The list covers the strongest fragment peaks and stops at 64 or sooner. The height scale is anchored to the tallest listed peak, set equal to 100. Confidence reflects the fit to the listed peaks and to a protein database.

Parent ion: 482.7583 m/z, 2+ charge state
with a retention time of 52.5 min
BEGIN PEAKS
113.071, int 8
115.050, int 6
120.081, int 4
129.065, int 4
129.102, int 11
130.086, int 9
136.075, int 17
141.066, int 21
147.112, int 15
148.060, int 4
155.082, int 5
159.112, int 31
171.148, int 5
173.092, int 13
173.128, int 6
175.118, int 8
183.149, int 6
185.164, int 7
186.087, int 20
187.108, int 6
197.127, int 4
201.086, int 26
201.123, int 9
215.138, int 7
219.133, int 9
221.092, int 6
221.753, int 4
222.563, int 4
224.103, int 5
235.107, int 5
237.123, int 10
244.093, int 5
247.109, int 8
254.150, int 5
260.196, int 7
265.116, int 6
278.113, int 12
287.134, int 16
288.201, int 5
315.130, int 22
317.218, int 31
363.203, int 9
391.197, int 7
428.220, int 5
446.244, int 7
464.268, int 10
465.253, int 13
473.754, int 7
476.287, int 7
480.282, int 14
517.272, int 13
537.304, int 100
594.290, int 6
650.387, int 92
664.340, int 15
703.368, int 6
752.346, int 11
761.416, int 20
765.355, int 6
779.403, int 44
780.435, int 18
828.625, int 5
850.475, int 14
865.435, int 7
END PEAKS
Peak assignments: 147.112 [y_1 +K]; 260.196 [y_2 +L]; 317.218 [y_3 +G]; 480.282 [y_4 +Y]; 537.304 [y_5 +G]; 650.387 [y_6 +I]; 850.475 [y_8 +AE]; 115.050 [b_2 +GG]; 186.087 [b_3 +A]; 315.130 [b_4 +E]; 129.102 [y_1-H2O]; 130.086 [y_1-NH3]; 761.416 [y_7-H2O]; 287.134 [a_4]; 473.754 [precursor-H2O²⁺]; 129.065 [int(GA)]; 173.092 [int(AE-CO)]; 201.086 [int(AE)]; 221.092 [int(GY)]; 278.113 [int(GYG)]; 391.197 [int(IGYG)]; 136.075 [immonium Y]
Proposed sequence: GGAEIGYGLK - very strong, 99%
Elemental formula: C43H69N11O14 | Error: -0.5 ppm | Share of listed intensity explained: 55% | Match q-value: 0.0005 | Order not fixed by the main ion series: none

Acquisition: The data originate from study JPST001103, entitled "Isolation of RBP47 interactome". The sample analysed here came from Arabidopsis thaliana. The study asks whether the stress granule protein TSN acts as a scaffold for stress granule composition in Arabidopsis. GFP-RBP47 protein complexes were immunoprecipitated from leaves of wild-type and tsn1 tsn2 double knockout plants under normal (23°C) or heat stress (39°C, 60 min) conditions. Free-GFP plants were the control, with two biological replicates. Recorded for this sample: material: leaf; extract: anti-GFP immunoprecipitate, on-bead tryptic digest. The proteins had been digested by trypsin. Acquisition instrument: LTQ Orbitrap.